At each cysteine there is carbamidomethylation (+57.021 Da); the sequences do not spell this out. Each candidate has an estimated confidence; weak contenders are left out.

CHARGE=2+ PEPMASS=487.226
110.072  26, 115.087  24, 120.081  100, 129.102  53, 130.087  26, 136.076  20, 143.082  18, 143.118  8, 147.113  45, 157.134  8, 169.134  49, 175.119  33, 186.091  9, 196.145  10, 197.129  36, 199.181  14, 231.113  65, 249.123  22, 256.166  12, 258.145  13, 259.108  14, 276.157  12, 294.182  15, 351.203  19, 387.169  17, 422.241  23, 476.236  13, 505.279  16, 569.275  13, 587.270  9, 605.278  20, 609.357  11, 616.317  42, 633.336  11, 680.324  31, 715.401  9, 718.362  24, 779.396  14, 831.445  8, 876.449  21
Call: EFQM[+15.9949]AGFK
Chance of being right: 99%
Modified residues: oxidation on M4; Elemental formula: C44H64N10O13S; Monoisotopic mass: 972.4375 Da; Share of listed intensity explained: 40%; Cleavages seen: 5 of 7; Neutral mass: 972.437 Da
Matched peaks:
- imm(F), 120.081
- y1-18, 129.102
- y1-17, 130.087
- y1, 147.113
- a2, 249.123
- b2-18, 259.108
- y2, 294.182
- y3, 351.203
- b3-18, 387.169
- y4, 422.241
- y5-64, 505.279
- y5, 569.275
- y6-64, 633.336

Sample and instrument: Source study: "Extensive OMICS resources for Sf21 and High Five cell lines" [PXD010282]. The study covers Spodoptera frugiperda and Trichoplusia ni. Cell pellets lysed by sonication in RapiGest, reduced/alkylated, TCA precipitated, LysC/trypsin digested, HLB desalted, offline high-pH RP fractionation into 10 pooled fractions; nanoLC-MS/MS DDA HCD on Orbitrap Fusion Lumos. The sample was digested using trypsin. Where isotope peaks gave a fragment's charge, it was converted to its singly charged m/z.